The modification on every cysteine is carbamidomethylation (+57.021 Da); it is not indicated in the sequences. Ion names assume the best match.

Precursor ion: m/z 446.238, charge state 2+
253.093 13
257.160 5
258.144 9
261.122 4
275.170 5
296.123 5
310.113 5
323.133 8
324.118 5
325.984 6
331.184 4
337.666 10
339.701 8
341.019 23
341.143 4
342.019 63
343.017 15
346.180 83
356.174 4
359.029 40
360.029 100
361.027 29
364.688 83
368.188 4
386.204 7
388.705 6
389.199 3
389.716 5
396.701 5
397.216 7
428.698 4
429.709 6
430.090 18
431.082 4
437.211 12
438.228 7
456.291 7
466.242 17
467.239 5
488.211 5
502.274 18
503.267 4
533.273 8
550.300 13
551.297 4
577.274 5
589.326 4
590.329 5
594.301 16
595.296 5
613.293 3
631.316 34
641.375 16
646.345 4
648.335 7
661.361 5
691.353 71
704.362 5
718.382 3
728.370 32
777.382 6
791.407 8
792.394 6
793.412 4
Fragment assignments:
  337.666 y5-17^2
  346.180 y5^2
  396.701 y6^2
  466.242 y3
  577.274 y4-17
  594.301 y4
  691.353 y5
  792.394 y6
Likeliest peptide: VTPQYQR [0.90]
Modified residues: none
Elemental formula: C39H62N12O12
Monoisotopic mass: 890.4610 Da
Share of listed intensity explained: 23%
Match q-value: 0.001
Precursor neutral mass: 890.461 Da
Stretches of unproven order: Y5-R7

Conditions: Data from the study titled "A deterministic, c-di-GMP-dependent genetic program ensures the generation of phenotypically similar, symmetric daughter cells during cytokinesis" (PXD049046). The sample was prepared from Myxococcus xanthus. Recorded for this sample: material: cells; treatment: biotin 100 µM and cephalexin 35 µg/ml; time: 4 h; medium: 1% CTT liquid medium; extract: streptavidin enrichment of biotinylated proteins, on-bead tryptic digest. Protease used: trypsin. Instrument: Orbitrap Exploris 480 (fragmentation by HCD).